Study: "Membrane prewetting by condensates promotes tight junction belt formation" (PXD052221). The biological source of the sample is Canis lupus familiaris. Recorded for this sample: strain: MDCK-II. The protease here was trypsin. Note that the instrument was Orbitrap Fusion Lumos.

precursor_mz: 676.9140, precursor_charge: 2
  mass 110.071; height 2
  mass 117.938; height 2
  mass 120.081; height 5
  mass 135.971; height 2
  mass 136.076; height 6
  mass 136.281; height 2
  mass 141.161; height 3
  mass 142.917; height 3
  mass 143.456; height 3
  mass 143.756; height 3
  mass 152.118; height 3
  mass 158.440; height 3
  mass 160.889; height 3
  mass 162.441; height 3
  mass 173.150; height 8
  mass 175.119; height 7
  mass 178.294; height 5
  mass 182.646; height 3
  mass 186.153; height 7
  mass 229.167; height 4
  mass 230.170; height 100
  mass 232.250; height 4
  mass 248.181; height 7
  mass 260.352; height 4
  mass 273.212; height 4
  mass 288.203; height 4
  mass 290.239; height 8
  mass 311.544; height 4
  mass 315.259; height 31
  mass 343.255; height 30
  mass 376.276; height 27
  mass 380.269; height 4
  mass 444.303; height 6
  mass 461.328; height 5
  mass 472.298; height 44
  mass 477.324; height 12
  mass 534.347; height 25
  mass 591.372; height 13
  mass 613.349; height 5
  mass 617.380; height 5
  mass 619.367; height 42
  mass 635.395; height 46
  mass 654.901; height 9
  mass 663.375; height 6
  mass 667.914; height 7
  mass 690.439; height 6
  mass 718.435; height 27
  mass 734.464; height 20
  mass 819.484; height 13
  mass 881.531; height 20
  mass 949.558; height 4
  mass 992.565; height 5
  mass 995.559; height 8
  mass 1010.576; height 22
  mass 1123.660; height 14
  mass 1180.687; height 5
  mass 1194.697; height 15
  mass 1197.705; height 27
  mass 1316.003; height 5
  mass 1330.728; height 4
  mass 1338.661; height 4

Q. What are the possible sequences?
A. [TMT6plex]-IEFVTGTK[TMT6plex]
Estimated confidence: 0.99

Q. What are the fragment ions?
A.
F immonium 120.081
tag ion 230.170
a1 315.259
b1 343.255
y1 376.276
a2 444.303
b2 472.298
y2 477.324
y3 534.347
a3 591.372
y4-H2O 617.380
b3 619.367
y4 635.395
p-H2O²⁺ 667.914
a4 690.439
b4 718.435
y5 734.464
b5 819.484
y6 881.531
y7-H2O 992.565
y7 1010.576

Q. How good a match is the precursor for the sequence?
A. By calculation the m/z is 676.9131, which means an error of +1.3 ppm.